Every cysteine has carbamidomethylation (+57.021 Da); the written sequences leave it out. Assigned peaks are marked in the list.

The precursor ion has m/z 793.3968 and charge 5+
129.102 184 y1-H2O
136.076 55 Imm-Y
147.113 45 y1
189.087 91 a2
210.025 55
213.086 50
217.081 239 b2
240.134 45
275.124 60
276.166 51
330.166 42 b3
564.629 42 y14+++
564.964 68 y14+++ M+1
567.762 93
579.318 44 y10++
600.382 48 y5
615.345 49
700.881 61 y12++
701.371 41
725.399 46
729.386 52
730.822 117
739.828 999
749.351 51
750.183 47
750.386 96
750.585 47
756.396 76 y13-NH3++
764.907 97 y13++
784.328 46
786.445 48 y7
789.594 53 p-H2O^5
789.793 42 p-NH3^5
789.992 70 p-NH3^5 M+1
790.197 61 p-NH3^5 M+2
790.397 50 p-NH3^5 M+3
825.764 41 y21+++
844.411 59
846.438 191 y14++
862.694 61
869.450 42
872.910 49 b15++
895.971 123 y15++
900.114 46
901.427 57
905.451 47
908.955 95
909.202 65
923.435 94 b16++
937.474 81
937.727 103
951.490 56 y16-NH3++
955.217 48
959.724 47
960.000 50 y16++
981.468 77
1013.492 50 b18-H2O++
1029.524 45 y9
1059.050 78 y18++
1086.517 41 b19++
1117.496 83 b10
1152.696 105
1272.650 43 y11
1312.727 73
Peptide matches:
1. SEIGEKQDTELQEKETPTQVYQKDKQDADRPLSK via the M+1 peak - probable, 90%
Mods: none | Calculated monoisotopic mass: 3960.9552 Da | Protein's organism: Homo sapiens | Residues the ladder does not order: S1-E2, G4-E10, L11-E13, K14-E15, P17-T18, Q26-D27, A28-D29, R30-S33

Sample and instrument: Taxon: Homo sapiens. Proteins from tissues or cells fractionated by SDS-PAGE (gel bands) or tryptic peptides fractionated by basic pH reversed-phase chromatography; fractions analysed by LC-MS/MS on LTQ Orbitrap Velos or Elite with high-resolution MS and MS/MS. Sample conditions: clinical group: histologically normal; time: adult; material: frontal cortex; extract: basic reversed-phase peptide fractionation; method: basic reversed-phase fractionation, LTQ Orbitrap Elite; fraction: 05. The digestion used trypsin. The technique used to fragment the peptides was HCD.